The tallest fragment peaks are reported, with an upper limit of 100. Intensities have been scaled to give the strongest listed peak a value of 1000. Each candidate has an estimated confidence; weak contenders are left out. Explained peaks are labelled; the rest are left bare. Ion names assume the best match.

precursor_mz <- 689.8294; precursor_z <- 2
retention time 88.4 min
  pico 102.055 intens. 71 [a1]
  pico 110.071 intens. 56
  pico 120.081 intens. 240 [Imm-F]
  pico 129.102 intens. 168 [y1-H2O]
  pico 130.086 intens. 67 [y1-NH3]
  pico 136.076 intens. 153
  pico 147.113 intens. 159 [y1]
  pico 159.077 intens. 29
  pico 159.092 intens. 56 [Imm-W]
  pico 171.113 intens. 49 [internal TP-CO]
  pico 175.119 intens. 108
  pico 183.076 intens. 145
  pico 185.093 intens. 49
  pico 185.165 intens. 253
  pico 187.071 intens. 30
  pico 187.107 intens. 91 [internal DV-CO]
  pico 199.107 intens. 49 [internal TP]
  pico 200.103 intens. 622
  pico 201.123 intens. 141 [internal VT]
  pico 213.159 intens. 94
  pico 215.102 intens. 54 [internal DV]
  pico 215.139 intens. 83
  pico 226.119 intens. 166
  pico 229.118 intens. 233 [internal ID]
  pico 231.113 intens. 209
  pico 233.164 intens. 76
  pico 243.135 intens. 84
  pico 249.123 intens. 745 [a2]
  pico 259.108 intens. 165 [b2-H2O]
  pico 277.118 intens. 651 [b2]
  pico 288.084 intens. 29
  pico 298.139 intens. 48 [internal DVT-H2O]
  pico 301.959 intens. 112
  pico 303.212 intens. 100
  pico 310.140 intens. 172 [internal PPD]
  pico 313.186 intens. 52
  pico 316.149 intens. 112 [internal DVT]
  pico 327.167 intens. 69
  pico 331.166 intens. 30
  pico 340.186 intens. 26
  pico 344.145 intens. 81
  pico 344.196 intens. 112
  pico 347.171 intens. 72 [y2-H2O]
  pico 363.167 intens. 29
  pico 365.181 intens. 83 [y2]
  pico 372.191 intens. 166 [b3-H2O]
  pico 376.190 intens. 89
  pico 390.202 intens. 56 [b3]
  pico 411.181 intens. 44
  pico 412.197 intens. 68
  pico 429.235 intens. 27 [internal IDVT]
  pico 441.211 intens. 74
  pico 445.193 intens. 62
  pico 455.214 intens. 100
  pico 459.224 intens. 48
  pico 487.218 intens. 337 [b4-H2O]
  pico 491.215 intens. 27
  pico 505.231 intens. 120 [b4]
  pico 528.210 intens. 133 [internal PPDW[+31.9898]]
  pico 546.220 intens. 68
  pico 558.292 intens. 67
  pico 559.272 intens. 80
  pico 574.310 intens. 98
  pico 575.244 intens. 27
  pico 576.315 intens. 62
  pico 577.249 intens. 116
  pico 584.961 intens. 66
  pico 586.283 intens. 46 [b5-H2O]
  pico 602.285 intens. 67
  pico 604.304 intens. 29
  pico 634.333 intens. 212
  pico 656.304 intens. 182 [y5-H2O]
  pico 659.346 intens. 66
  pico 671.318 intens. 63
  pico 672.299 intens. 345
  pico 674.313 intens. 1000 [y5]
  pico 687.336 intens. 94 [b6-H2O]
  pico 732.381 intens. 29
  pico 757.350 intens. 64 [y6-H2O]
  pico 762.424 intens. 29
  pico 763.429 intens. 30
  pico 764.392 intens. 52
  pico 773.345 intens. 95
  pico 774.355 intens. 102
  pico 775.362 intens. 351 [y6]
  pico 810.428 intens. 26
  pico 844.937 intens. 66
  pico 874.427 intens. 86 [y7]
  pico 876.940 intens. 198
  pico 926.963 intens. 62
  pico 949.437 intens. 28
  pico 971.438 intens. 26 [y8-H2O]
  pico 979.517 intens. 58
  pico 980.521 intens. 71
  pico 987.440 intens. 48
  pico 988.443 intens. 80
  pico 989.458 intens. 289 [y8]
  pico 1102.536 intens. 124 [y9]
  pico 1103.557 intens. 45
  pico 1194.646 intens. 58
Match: EFIDVTPPDW[+31.9898]K
Confidence in the match: 0.90
Elemental formula: C64H91N13O21 | Calculated mass: 1377.6452 Da | Precursor mass error: -0.7 ppm | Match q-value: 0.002 | Neutral mass: 1377.644 Da | Residues the ladder does not order: E1-F2, P7-D9

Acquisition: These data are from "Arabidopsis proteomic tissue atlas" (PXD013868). Species of origin: Arabidopsis thaliana. Sample conditions: strain: Columbia-0; genotype: wild type. The protease here was trypsin. Mass spectrometer: Q Exactive HF. Fragmentation method: HCD.